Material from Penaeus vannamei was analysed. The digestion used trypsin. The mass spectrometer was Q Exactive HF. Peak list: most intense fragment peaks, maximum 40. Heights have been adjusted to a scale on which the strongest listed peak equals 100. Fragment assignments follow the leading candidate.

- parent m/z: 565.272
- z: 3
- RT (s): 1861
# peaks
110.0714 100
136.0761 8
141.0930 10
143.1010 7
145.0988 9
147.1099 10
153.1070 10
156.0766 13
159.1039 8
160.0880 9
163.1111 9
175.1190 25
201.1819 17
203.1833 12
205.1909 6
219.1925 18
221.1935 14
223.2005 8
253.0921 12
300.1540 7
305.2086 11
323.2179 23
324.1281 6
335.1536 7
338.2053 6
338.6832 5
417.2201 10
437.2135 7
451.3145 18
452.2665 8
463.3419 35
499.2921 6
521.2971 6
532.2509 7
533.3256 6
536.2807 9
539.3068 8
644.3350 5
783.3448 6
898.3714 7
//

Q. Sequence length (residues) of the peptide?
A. Its length is 14 residues.

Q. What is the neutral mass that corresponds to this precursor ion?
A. Subtract 1.00728 from the m/z and multiply the result by 3: 1692.794 Da.

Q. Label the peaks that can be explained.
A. y1 = 175.1190, y3 = 417.2201, y4 = 532.2509, y5^2+ = 335.1536, y6 = 783.3448, y7 = 898.3714, b2 = 253.0921, b3 = 324.1281, b4 = 437.2135, b5 = 536.2807, int. DAL = 300.1540, immonium H = 110.0714

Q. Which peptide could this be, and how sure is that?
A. HDALVFIDNHDNQR, 0.99

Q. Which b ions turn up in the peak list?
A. b2, b3, b4 and b5.

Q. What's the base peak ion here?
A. Peak at m/z 110.0714, assigned immonium H: the immonium ion of histidine.

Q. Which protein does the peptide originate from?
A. Alpha-amylase (Q26193), residues 305 to 318 (shared; other genes: 3).

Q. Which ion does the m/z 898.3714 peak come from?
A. The ion at m/z 898.3714 is y7, corresponding to the last 7 residues (DNHDNQR), charge 1+.